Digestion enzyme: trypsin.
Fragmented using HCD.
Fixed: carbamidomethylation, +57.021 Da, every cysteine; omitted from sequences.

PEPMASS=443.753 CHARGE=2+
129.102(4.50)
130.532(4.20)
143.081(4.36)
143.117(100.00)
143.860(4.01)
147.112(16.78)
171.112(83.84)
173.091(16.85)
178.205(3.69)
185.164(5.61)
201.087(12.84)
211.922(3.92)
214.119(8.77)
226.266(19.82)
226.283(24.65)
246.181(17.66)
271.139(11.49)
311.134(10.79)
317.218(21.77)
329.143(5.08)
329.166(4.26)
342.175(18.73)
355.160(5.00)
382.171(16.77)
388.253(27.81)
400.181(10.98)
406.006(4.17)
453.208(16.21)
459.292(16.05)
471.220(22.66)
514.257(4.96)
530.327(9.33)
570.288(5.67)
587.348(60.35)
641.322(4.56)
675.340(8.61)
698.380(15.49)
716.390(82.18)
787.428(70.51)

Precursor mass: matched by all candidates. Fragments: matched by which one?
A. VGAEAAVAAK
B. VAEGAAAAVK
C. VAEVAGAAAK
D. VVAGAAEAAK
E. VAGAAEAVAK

B, sequence VAEGAAAAVK. Matched ions (b and y): 5 for A, 12 for B, 5 for C, 2 for D and 7 for E.

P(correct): 99%
Assignments: 129.102 is y1-H2O, 143.081 is AA internal, 143.117 is a2, 147.112 is y1, 171.112 is b2, 173.091 is AE-CO internal, 201.087 is AE internal, 214.119 is AAA internal, 246.181 is y2, 271.139 is GAAA internal, 317.218 is y3, 329.143 is AEGA internal, 388.253 is y4, 459.292 is y5, 530.327 is y6, 570.288 is b7, 587.348 is y7, 641.322 is b8, 698.380 is y8-H2O, 716.390 is y8, 787.428 is y9